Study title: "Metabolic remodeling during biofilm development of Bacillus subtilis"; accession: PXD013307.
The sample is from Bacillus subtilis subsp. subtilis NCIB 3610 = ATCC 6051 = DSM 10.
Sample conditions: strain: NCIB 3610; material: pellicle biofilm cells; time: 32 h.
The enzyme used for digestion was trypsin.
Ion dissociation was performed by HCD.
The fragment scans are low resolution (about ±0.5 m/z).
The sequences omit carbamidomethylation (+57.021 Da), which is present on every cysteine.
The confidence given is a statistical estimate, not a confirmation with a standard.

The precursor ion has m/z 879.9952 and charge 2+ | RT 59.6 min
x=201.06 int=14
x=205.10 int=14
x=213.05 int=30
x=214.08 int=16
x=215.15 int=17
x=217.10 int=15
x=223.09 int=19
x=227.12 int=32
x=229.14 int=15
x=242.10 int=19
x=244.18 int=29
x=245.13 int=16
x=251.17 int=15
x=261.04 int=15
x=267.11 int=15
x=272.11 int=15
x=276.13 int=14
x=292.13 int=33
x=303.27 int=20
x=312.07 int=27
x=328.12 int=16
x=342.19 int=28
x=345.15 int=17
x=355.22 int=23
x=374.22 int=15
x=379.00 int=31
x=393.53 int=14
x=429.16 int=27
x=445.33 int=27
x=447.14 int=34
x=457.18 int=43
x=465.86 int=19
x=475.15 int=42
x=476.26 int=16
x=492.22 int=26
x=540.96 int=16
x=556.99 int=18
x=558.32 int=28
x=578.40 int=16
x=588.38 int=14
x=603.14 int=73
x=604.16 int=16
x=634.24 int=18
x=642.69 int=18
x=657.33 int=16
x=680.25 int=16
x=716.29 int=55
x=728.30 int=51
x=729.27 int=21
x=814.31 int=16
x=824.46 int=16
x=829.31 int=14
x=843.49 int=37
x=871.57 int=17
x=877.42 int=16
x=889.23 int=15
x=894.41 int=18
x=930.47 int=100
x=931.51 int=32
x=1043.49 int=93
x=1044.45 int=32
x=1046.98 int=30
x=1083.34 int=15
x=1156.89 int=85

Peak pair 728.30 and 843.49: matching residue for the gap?
For a gap of 115.19, the match is aspartate (D), with residue mass 115.03.

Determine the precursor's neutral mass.
The m/z less the proton mass (1.00728), all multiplied by 2, is 1757.976 Da.

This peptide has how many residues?
It contains 16 residues.

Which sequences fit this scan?
[-17.0265]-QLSYQLLSDAVLAAKR [0.99]

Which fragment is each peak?
y2 = 303.27, b3 = 312.07, y3 = 374.22, y4 = 445.33, a4 = 447.14, b4-H2O = 457.18, y9(2+) = 465.86, b4 = 475.15, b4 iso1 = 476.26, y5 = 558.32, b5 = 603.14, b5 iso1 = 604.16, y6 = 657.33, b6 = 716.29, y7 = 728.30, y7 iso1 = 729.27, y15(2+) = 824.46, b7 = 829.31, y8 = 843.49, y9 = 930.47, y9 iso1 = 931.51, y10 = 1043.49, y10 iso1 = 1044.45, y11 = 1156.89

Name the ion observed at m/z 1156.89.
m/z 1156.89 is assigned as y11, that is, the last 11 residues (LLSDAVLAAKR), charge 1+.